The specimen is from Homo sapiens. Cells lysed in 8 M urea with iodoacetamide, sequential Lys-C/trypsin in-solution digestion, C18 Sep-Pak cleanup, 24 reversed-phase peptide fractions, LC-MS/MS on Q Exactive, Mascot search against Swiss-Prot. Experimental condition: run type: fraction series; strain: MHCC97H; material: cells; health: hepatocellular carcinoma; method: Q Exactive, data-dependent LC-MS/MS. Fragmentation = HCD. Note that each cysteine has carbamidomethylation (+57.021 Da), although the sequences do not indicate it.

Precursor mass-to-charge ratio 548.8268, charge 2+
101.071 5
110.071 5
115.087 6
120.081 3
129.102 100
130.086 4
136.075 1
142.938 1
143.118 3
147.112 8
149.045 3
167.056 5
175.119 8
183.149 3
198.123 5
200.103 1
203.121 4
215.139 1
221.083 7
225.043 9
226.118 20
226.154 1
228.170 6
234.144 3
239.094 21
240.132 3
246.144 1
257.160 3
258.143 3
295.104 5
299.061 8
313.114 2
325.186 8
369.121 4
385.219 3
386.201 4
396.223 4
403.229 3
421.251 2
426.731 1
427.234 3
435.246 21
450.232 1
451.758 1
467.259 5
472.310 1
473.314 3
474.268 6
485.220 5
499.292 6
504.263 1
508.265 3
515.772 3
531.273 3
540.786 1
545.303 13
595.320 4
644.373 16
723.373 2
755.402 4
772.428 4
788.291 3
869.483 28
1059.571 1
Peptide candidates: {"VKPQVAAQQK": 0.99}
Modified residues: none
Formula: C48H85N15O14
Precursor error: -0.9 ppm
Matched intensity: 60%
Source protein: Villin-1 (VIL1, P09327)
Residues: 382-391
Ion assignments:
| m/z | ion |
|---|---|
| 101.071 | imm. Q |
| 129.102 | y1-H2O |
| 130.086 | y1-NH3 |
| 147.112 | y1 |
| 228.170 | b2 |
| 257.160 | y2-H2O |
| 258.143 | y2-NH3 |
| 325.186 | internal PQV |
| 385.219 | y3-H2O |
| 386.201 | y3-NH3 |
| 396.223 | internal PQVA |
| 403.229 | y3 |
| 426.731 | y8-NH3^2+ |
| 435.246 | y8^2+ |
| 467.259 | b9-NH3^2+ |
| 474.268 | y4 |
| 499.292 | y9^2+ |
| 545.303 | y5 |
| 595.320 | internal PQVAAQ |
| 644.373 | y6 |
| 755.402 | y7-NH3 |
| 772.428 | y7 |
| 869.483 | y8 |